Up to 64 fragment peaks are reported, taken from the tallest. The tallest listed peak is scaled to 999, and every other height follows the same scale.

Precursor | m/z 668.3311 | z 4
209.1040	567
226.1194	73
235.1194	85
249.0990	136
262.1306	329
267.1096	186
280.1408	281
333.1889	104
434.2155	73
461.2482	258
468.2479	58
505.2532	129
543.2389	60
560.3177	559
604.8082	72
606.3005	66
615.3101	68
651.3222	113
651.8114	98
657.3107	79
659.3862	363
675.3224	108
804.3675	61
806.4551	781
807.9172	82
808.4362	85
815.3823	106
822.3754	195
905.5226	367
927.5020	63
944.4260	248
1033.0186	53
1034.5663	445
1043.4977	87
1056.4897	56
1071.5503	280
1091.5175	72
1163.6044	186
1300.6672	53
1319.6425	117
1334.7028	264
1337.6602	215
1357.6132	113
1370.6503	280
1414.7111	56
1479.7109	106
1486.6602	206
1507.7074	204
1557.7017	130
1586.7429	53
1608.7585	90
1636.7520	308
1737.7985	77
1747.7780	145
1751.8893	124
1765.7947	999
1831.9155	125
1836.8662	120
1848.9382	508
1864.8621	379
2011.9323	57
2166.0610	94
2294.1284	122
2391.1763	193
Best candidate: HAAPGATSEPHSLNHEEVFVVQTGR
How sure: firm, 99%
Other contenders: nothing close
PTMs: none
Monoisotopic mass: 2669.2946 Da
Mass error: +0.3 ppm
Share of listed intensity explained: 79%
Backbone bonds with an ion: 19 of 24
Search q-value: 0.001
Protein: Cupin domain protein (SRIMR7_40195, A0ABY3ZIZ9)
Protein positions: 38-62
Species: Streptomyces rimosus
Observed mass: 2669.295 Da
Termini: one end was not made by the enzyme
Peak labels: b2 = 209.1040, int APG = 226.1194, int PH = 235.1194, int HE-H2O = 249.0990, b3-H2O = 262.1306, int HE = 267.1096, b3 = 280.1408, y3 = 333.1889, b5 = 434.2155, y4 = 461.2482, b6 = 505.2532, int PGATSE = 543.2389, y5 = 560.3177, b7 = 606.3005, y6 = 659.3862, b8-H2O = 675.3224, b9-H2O = 804.3675, y7 = 806.4551, y14(2+) = 807.9172, b9 = 822.3754, y8 = 905.5226, y18(2+) = 1033.0186, y9 = 1034.5663, b11 = 1056.4897, y10 = 1163.6044, y11 = 1300.6672, b14 = 1370.6503, y12 = 1414.7111, a15 = 1479.7109, b15 = 1507.7074, a16 = 1608.7585, b16 = 1636.7520, a17 = 1737.7985, b17-H2O = 1747.7780, y15 = 1751.8893, b17 = 1765.7947, y16-NH3 = 1831.9155, a18 = 1836.8662, y16 = 1848.9382, b18 = 1864.8621, b19 = 2011.9323, y19 = 2166.0610, y21 = 2294.1284, y22 = 2391.1763

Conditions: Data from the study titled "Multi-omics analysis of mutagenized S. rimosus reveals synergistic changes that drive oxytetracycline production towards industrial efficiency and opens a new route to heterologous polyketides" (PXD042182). Organism(s): Streptomyces rimosus subsp. rimosus. Sample conditions: material: cells. The peptides come from proteins digested with trypsin. Spectrometer: Q Exactive HF. Note that fragments of known charge are reported as if singly charged.